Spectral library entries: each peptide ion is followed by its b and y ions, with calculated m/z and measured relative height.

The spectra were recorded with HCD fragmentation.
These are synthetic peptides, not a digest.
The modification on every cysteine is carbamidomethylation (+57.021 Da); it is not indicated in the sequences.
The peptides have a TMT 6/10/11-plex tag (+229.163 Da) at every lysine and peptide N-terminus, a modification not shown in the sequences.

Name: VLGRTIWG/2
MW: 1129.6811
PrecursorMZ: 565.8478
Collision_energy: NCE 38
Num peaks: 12
262.119 100 y2
328.226 75 b4²⁺
329.239 91 b1
375.203 4 y3
378.750 54 b5²⁺
435.292 46 b6²⁺
442.323 43 b2
499.344 24 b3
528.332 49 b7²⁺
689.373 32 y6
756.493 6 b5
802.457 93 y7

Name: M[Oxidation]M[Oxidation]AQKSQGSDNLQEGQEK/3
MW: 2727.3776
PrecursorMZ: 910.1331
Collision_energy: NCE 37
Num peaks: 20
376.276 89 y1
377.206 11 b1
505.318 43 y2
540.801 2 b5²⁺
633.377 18 y3
690.398 100 y4
777.886 4 b10²⁺
819.441 70 y5
834.908 2 b11²⁺
947.500 48 y6
1003.531 7 y14²⁺
1060.584 19 y7
1067.561 10 y15²⁺
1103.079 12 y16²⁺
1174.627 47 y8
1289.653 11 y9
1376.686 7 y10
1433.707 12 y11
1561.766 3 y12
1648.798 5 y13

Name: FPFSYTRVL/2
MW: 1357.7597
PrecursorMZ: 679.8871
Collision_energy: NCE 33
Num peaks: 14
377.239 100 b1
387.271 2 y3
474.291 2 b2
488.319 3 y4
491.771 5 y8²⁺
564.806 47 b7²⁺
614.340 10 b8²⁺
621.360 8 b3
708.392 12 b4
738.414 6 y6
871.455 10 b5
885.483 5 y7
972.503 5 b6
982.536 97 y8

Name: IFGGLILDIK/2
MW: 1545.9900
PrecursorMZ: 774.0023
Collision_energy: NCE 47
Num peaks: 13
343.254 90 b1
376.276 61 y1
489.360 81 y2
490.323 27 b2
547.344 27 b3
604.366 100 b4
717.450 69 b5
830.534 25 b6
943.618 5 b7
1000.660 1 y7
1057.682 3 y8
1058.645 17 b8
1204.750 1 y9

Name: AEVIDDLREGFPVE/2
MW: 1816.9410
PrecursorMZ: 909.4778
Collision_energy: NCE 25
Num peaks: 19
301.207 10 b1
344.182 17 y3
430.250 14 b2
491.250 3 y4
571.324 6 b8²⁺
635.846 7 b9²⁺
642.402 10 b4
737.891 25 b11²⁺
757.429 29 b5
835.951 28 b13²⁺
872.456 100 b6
946.499 100 y8
985.540 3 b7
1061.526 21 y9
1176.553 7 y10
1289.637 10 y11
1388.706 6 y12
1474.774 4 b11
1517.748 5 y13

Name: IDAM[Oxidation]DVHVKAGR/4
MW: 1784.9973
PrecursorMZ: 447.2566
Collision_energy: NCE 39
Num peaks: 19
175.119 12 y1
232.140 5 y2
299.526 44 y6³⁺
303.178 7 y3
330.721 44 y4²⁺
332.549 10 y7³⁺
343.254 11 b1
370.891 2 y8³⁺
380.256 100 y5²⁺
448.785 88 y6²⁺
458.281 44 b2
498.319 16 y7²⁺
529.318 39 b3
555.833 18 y8²⁺
660.435 2 y4
676.354 3 b4
759.504 2 y5
791.381 10 b5
890.449 2 b6